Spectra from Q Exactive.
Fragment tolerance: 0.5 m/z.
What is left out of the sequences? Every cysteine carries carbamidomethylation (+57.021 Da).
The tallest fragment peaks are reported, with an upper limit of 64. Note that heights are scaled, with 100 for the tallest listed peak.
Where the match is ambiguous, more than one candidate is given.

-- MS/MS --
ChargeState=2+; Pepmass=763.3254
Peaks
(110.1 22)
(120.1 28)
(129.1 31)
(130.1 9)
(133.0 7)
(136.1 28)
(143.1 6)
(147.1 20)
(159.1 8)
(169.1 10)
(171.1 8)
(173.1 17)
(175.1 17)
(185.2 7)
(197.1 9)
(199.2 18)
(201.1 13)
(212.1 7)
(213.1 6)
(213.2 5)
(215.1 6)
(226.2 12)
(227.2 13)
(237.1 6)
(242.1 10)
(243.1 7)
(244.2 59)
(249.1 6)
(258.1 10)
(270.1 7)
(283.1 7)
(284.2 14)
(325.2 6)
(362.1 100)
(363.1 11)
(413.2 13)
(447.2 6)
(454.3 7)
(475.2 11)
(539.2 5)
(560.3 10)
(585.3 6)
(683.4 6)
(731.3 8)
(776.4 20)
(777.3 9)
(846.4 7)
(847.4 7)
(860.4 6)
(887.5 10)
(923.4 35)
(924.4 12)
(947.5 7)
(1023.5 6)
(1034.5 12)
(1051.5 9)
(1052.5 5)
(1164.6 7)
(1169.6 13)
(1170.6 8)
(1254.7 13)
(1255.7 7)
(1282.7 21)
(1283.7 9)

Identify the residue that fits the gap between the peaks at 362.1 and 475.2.
The spacing of 113.1 matches leucine or isoleucine (L/I), whose residue mass is 113.1.

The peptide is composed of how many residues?
A total of 11 residues.

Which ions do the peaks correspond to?
147.1 y1
362.1 y3
475.2 y4
1282.7 y9
244.2 b2
923.4 b6
1051.5 b7
1164.6 b8
129.1 y1-H2O
585.3 y5-H2O
226.2 b2-H2O
227.2 b2-NH3
1034.5 b7-NH3
1023.5 a7
120.1 imm(F)
924.4 b6 iso1
1052.5 b7 iso1
1283.7 y9 iso1

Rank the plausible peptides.
KDFEY[+79.9663]CQLQSK
ID confidence: confident, 98%

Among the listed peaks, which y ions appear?
y1, y3, y4 and y9.